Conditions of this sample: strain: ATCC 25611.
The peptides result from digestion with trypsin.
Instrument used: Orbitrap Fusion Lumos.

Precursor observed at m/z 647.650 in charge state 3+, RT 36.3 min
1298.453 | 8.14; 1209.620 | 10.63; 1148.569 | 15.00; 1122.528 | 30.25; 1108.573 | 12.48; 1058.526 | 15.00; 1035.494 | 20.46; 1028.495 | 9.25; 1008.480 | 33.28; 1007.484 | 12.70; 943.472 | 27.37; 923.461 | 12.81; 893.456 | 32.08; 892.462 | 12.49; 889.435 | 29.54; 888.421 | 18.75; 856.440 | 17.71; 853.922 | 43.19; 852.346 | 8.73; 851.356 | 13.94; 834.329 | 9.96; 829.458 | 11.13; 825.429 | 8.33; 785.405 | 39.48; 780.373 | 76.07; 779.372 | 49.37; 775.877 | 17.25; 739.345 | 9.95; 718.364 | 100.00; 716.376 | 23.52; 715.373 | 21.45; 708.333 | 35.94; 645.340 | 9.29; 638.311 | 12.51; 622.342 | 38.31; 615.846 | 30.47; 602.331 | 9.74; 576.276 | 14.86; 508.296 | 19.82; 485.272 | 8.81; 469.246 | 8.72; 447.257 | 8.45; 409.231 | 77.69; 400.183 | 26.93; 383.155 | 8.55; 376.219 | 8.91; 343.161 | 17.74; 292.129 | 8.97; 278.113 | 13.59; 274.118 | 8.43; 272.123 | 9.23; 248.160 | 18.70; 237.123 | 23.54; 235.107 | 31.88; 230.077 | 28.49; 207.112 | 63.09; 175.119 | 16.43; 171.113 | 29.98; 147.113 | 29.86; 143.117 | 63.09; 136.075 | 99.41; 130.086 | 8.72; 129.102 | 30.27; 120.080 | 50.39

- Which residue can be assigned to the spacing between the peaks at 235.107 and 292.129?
  Observed difference: 57.022. Matching residue: glycine (G). Residue mass: 57.021.

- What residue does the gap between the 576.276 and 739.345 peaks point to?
  The distance between the peaks is 163.069, which fits the residue mass of tyrosine (Y), 163.063.

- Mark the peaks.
  y1-18 129.10; y1-17 130.09; Imm-Y 136.08; y1 147.11; a2 207.11; b2 235.11; int GVD 272.12; b3-18 274.12; b3 292.13; int AGVD 343.16; y4 576.28; y12(2+) 718.36; y5 739.35; y13(2+) 775.88; y15(2+) 853.92; y16(2+) 889.44; y7 923.46; y9 1108.57; y10 1209.62

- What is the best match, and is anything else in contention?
  YAGVDPETGKALYWQDK [99%]
Another precursor seems to contribute: GINDLANM[Oxidation]AQTK, charge 2, m/z 646.32; its peaks: b2 171.11; y2 248.16; y3 376.22; b4 400.18; y4 447.26; y6 708.33; y7 779.37; y9 1007.48